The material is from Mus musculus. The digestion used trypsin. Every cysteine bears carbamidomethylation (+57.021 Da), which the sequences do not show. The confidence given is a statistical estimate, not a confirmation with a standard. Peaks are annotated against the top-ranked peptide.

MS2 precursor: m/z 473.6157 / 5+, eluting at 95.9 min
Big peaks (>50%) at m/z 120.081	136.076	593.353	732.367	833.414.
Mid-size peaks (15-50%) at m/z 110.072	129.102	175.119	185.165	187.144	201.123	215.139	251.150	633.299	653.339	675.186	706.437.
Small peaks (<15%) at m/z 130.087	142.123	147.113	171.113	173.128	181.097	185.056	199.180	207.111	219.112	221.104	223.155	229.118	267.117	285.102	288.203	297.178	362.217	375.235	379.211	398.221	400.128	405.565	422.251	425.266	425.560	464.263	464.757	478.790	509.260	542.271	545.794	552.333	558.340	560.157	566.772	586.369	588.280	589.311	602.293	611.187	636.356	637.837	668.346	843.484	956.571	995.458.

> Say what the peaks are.
y1 +R	175.119
y2 +L	288.203
y3 +H	425.266
y5 +PA	593.353
y5²⁺	297.178
y6 +L	706.437
y7 +H	843.484
y7²⁺	422.251
y8 +L	956.571
y8²⁺	478.790
y9²⁺ +F	552.333
y15³⁺	602.293
b2 +M(ox)H	285.102
b3 +D	400.128
b4 +C	560.157
b5 +D	675.186
b2-CH4SO	221.104
b5-CH4SO	611.187
internal FLH	398.221
imm H	110.072
imm F	120.081

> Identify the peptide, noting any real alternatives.
M(ox)HDCDINDDEFLHLPAHLR (prob. 99%)

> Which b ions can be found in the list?
b2, b3, b4 and b5.